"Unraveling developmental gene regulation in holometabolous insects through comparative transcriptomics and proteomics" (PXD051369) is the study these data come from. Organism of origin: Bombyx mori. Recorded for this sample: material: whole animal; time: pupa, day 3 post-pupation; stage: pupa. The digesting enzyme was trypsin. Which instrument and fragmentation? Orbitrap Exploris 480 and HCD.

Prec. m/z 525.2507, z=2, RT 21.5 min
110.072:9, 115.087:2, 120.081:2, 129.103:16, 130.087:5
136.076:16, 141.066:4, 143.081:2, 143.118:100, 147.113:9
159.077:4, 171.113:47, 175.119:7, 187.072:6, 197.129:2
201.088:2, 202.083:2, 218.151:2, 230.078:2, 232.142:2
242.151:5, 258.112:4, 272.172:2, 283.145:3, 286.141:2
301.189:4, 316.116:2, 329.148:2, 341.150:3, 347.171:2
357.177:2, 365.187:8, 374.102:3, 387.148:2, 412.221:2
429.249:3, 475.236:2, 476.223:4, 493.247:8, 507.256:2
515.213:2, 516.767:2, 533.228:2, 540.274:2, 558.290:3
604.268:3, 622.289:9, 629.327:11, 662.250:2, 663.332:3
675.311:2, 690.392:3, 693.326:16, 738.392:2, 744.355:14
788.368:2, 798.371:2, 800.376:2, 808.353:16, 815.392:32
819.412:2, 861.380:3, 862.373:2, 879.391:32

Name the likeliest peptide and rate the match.
AVADAEQM[+15.9949]AK
Probability: 99%

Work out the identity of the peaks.
a2	143.118
b2	171.113
y8-CH4SO	815.392
y8	879.391
y6	693.326
y7	808.353
y1-H2O	129.103
y7-CH4SO	744.355
y6-CH4SO	629.327
y5	622.289
y1	147.113
y4	493.247
y3	365.187
internal AD	187.072
b3	242.151
y1-NH3	130.087
internal AD-CO	159.077
y4-NH3	476.223
y3-CH4SO	301.189
internal EQ	258.112
y4-CH4SO	429.249
y5-CH4SO	558.290
y8-H2O	861.380
internal AEQ	329.148
y6-H2O	675.311
y2	218.151
y4-H2O	475.236
internal VAD	286.141
internal AE	201.088
internal DAE	316.116
b4	357.177

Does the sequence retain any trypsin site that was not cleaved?
Zero.

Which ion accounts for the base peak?
Ion: a2. m/z: 143.118. Corresponds to the first 2 residues (AV), charge 1+, minus CO.

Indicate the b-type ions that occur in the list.
b2, b3 and b4.

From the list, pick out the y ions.
y1, y2, y3, y4, y5, y6, y7 and y8.